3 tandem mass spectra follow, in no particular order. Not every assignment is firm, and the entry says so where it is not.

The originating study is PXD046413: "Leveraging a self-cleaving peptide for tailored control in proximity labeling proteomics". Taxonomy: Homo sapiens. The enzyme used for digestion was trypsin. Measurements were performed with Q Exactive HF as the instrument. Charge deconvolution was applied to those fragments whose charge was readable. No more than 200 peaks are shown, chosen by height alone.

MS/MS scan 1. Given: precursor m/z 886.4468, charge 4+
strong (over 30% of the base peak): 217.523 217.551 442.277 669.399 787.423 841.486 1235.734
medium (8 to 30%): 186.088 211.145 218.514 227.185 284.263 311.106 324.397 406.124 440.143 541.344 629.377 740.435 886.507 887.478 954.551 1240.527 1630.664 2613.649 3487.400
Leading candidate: AVENTVQEAVGQDEAVYM(+15.99)EEVPLALTAQVPGLR (prob. 60%)
Ions assigned:
442.277 y4
541.344 y5 +V
669.399 y6 +Q
740.435 y7 +A
841.486 y8 +T
954.551 y9 +L
1235.734 y12 +PLA
211.145 internal PL
311.106 internal YM(+15.99)
406.124 internal M(+15.99)EE
440.143 internal YM(+15.99)E

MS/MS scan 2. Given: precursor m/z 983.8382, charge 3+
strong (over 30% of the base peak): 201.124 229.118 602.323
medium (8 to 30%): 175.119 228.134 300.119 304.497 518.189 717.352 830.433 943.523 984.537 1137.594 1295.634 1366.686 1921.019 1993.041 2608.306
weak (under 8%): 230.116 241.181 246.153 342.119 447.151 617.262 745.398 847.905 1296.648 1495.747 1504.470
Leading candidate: DLLPSDM(+15.99)AVALLEAQAGTGHIIDPATSAR (prob. 90%)
Elemental formula: C126H209N35O44S
Calculated mass: 2948.4913 Da
Explained intensity: 75%
Organism: Homo sapiens
Residues whose order the peaks leave open: D1-L2, P4-A10, L11-Q15, A16-T18, G19-H20, P24-S27
Ions assigned:
175.119 y1 +R
246.153 y2 +A
602.323 y6
717.352 y7 +D
830.433 y8 +I
943.523 y9 +I
1137.594 y11 +GH
1366.686 y14 +AGT
1921.019 y19
2608.306 y26
229.118 b2 +DL
1295.634 y26-18^2
201.124 a2
300.119 internal PSD
447.151 internal PSDM(+15.99)
518.189 internal PSDM(+15.99)A
617.262 internal PSDM(+15.99)AV

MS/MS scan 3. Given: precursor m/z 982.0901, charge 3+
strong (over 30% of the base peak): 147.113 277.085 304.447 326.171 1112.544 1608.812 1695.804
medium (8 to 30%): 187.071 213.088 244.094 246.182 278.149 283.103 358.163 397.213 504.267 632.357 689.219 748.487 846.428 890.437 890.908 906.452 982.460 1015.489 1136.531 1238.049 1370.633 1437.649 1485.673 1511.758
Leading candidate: EGNEM(+15.99)EGEELDPLDAYM(+15.99)EEVKEEVK (prob. 90%)
Elemental formula: C122H190N28O52S2
Calculated mass: 2943.2525 Da
Explained intensity: 53%
Organism: Homo sapiens
Residues whose order the peaks leave open: E1-G2, N3-D11, P12-L13, A15-Y16, M17-V20
Ions assigned:
147.113 y1 +K
246.182 y2 +V
504.267 y4 +EE
632.357 y5 +K
1136.531 y9
1370.633 y11 +AY
1485.673 y12 +D
1695.804 y14 +PL
187.071 b2 +EG
283.103 b3-18
689.219 b6-17
213.088 internal DP
244.094 internal NE
277.085 internal EM(+15.99)
326.171 internal LDP
358.163 internal ELD